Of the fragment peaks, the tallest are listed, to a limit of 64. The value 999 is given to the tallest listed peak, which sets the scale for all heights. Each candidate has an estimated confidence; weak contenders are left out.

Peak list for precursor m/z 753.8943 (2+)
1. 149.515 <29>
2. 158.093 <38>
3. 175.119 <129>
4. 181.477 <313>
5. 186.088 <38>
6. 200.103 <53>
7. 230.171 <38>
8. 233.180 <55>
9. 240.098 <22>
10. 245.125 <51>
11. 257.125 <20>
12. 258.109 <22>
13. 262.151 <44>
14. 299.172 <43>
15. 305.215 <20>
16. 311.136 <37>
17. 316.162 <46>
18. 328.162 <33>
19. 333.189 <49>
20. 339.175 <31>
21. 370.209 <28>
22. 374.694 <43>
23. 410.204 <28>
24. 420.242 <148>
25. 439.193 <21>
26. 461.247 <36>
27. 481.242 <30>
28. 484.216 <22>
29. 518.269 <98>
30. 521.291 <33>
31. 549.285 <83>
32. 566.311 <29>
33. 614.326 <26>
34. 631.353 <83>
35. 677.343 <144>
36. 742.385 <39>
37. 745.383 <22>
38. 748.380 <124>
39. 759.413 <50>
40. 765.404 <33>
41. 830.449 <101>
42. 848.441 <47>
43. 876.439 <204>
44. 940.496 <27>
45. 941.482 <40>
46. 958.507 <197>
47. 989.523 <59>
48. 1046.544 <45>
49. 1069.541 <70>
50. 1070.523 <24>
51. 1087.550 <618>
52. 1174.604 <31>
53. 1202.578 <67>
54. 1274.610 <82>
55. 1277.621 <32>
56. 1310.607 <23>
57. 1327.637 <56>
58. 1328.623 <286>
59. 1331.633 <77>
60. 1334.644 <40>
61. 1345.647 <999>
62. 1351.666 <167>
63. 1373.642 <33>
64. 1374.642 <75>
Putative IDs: {"[+304.2071]-DEQAQLGQASR": "99%"}
Molecular formula: C55[13C]7H104N18[15N]2O23 | Calculated mass: 1505.7759 Da | Mass error: -1.2 ppm | Matched intensity: 53% | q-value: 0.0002 | Protein: Calmodulin-binding transcription activator 1 (Camta1, A2A891) | Protein positions: 1171-1181 | Organism: Mus musculus | Observed mass: 1505.774 Da | Order not shown by the fragments: none
Peak identities:
175.12  y1
262.15  y2
333.19  y3
461.25  y4
518.27  y5
631.35  y6
759.41  y7
830.45  y8
958.51  y9
1087.55  y10
420.24  b1
549.29  b2
677.34  b3
748.38  b4
876.44  b5
989.52  b6
1046.54  b7
1174.60  b8
158.09  y1-NH3
245.13  y2-NH3
316.16  y3-NH3
614.33  y6-NH3
742.39  y7-NH3
940.50  y9-H2O
941.48  y9-NH3
1069.54  y10-H2O
1070.52  y10-NH3
521.29  a2
848.44  a5
745.38  precursor-NH3^2
186.09  int(GQ)
200.10  int(QA)
240.10  int(EQ-H2O)
257.13  int(GQA)
258.11  int(EQ)
299.17  int(QLG)
328.16  int(QAQ)
370.21  int(AQLG)
305.22  tag ion

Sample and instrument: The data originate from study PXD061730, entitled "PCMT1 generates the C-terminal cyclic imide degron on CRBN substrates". The study's record names Homo sapiens and Mus musculus. Conditions of this sample: run type: fraction series; material: hippocampus; tmt channels: wild type and Crbn knockout mice (4 each); fraction: 4. Digestion: trypsin. Instrument and fragmentation method: Orbitrap Eclipse, HCD.